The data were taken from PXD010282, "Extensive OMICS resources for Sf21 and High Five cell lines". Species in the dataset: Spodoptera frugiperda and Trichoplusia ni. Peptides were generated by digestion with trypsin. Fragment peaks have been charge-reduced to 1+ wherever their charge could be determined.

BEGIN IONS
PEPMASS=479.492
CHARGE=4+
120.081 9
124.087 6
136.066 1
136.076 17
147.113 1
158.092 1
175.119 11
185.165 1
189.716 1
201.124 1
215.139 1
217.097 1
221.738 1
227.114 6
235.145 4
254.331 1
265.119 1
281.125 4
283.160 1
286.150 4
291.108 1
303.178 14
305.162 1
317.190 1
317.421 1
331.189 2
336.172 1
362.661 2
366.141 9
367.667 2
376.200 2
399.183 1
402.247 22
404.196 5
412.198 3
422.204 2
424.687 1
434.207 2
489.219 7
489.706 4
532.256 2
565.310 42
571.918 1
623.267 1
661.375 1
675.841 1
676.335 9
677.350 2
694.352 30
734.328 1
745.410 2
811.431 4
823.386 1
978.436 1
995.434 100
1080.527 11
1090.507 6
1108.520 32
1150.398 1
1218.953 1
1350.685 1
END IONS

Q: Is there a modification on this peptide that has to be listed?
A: None to report.

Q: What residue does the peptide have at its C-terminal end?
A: Arginine (R)

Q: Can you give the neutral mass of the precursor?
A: 1913.939 Da, found by subtracting 1.00728 from the m/z and multiplying the difference by 4.

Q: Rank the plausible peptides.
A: FNHSHTVGDLLEYVQR [0.99]

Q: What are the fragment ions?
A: {"y1 +R": 175.119, "y2 +Q": 303.178, "y3 +V": 402.247, "y4 +Y": 565.310, "y4^2": 283.160, "y5 +E": 694.352, "b3 +FNH": 399.183, "b5 +SH": 623.267, "b6^2 +T": 362.661, "b7 +V": 823.386, "b7^2": 412.198, "b9 +GD": 995.434, "b10 +L": 1108.520, "y1-17": 158.092, "y2-17": 286.150, "b9-18^2": 489.219, "b9-17^2": 489.706, "b10-18": 1090.507, "a10": 1080.527, "internal TV": 201.124, "F immonium": 120.081, "Y immonium": 136.076}

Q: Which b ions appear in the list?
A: b3, b5, b6, b7, b9 and b10.

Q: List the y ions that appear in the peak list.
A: y1, y2, y3, y4 and y5.

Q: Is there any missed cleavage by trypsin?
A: None were missed.

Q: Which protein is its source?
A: NSFL1 cofactor p47 (LOC113495987, A0A7E5VRP3, Trichoplusia ni), residues 330 to 345.